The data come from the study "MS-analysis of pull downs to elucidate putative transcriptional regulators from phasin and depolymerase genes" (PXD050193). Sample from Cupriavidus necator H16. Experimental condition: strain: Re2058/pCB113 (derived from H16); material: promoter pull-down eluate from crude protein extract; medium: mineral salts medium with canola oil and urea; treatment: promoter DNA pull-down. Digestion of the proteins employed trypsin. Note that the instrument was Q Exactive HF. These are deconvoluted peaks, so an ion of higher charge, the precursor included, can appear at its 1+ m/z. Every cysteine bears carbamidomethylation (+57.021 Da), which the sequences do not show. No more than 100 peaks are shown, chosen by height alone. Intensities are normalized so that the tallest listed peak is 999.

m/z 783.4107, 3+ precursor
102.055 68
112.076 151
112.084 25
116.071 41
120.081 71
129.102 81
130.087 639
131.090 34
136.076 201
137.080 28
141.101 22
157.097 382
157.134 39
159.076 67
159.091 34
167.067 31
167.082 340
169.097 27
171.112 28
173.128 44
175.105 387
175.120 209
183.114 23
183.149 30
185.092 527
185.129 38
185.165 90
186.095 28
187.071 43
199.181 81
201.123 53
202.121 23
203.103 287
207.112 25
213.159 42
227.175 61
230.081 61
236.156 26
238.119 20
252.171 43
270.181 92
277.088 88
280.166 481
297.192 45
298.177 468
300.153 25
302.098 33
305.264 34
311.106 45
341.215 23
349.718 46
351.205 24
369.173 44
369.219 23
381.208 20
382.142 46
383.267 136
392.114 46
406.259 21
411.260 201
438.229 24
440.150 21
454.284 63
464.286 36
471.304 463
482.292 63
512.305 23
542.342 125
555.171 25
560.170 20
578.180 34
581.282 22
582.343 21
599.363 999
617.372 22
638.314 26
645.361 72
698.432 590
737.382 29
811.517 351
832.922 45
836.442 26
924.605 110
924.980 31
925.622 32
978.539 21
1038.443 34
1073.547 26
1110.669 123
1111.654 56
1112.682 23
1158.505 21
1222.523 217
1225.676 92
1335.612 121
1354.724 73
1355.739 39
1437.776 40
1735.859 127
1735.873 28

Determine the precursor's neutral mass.
Neutral mass = 3 × (m/z − 1.00728) = 2347.210 Da.

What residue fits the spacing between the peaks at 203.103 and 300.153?
Observed difference: 97.050. Matching residue: proline (P). Residue mass: 97.053.

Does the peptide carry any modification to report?
Yes, specifically oxidation on M9.

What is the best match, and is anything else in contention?
TTPSIIAYM[+15.9949]EDGEILVGAPAKR
ID confidence: 99%
Not ruled out: -

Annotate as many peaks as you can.
102.06 (immonium E), 129.10 (int VG-CO), 136.08 (immonium Y), 137.08 (immonium Y+i), 141.10 (int AP-CO), 157.10 (int VG), 157.13 (int IA-CO), 159.08 (int GE-CO), 169.10 (int AP), 173.13 (int SI-CO), 175.11 (a2), 175.12 (y1), 183.11 (int SI-H2O), 185.09 (b2-H2O), 185.13 (int IA), 185.17 (int LV-CO), 186.10 (b2-H2O+i), 187.07 (int GE), 199.18 (int II-CO), 201.12 (int SI), 203.10 (b2), 213.16 (int LV), 227.18 (int II), 236.16 (y4^2), 270.18 (int LVG), 277.09 (int M[+15.9949]E), 280.17 (int PSI-H2O), 297.19 (int PAK), 298.18 (int PSI), 300.15 (b3), 302.10 (int EDG), 311.11 (int YM[+15.9949]), 349.72 (y7^2), 369.17 (b4-H2O), 382.14 (int AYM[+15.9949]), 383.27 (int ILVG), 392.11 (int M[+15.9949]ED), 406.26 (y8^2), 411.26 (int PSII), 440.15 (int YM[+15.9949]E), 454.28 (y4-NH3), 471.30 (y4), 542.34 (y5), 582.34 (y6-NH3), 599.36 (y6), 645.36 (int PSIIAY), 698.43 (y7), 811.52 (y8), 832.92 (y15^2), 924.61 (y9), 924.98 (y17^2), 1073.55 (y20^2), 1110.67 (y11), 1225.68 (y12), 1354.72 (y13), 1437.78 (y14-CH4SO), 1735.87 (y16)

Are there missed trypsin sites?
Yes, 1; the enzyme did not cut after K21.

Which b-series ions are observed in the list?
b2 and b3.